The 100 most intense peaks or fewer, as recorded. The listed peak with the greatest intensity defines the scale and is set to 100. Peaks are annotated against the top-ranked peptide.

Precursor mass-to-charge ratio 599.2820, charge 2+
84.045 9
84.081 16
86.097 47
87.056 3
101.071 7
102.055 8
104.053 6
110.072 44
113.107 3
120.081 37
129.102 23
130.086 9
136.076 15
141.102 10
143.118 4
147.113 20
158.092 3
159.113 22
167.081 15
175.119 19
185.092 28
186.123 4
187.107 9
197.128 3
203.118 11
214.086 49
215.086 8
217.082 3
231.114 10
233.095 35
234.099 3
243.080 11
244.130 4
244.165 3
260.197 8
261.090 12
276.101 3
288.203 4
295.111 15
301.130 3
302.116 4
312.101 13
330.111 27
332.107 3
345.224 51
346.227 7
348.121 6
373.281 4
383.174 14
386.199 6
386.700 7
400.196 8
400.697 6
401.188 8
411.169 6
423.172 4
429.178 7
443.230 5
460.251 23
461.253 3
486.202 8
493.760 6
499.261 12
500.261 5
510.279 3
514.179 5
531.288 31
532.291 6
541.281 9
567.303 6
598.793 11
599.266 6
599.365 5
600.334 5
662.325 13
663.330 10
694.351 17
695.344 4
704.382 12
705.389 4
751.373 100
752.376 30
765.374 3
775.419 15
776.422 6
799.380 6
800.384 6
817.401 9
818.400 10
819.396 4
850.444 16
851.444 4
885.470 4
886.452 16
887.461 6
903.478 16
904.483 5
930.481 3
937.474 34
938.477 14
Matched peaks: E-H2O immonium (84.045), L/I immonium (86.097), a1 (102.055), M immonium (104.053), Y immonium (136.076), y1-NH3 (158.092), internal SV-CO (159.113), y1 (175.119), internal SV (187.107), a2 (233.095), a2 isotope (234.099), b2-H2O (243.080), internal SVG (244.130), b2 (261.090), y2 (288.203), b3-H2O (330.111), y3 (345.224), y3 isotope (346.227), b3 (348.121), b4-H2O (429.178), y4 (460.251), y4 isotope (461.253), b5-H2O (486.202), y5 (531.288), y5 isotope (532.291), y6 (694.351), y7 (751.373), y7 isotope (752.376), y8 (850.444), y8 isotope (851.444), y9 (937.474), y9 isotope (938.477)
Leading candidate: EMSVGYAN[Deamidated]GIR - 0.99
PTMs: deamidation on N8
Elemental formula: C50H80N14O18S
Theoretical neutral mass: 1196.5496 Da
Share of listed intensity explained: 48%
Bond coverage: 9 of 10
Protein: Pyruvate dehydrogenase phosphatase regulatory subunit, mitochondrial (PDPR, Q8NCN5)
Residues: 655-665
Precursor neutral mass: 1196.549 Da

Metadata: The sample material stems from Homo sapiens. The sample was digested using trypsin. Precursor fragmentation: HCD.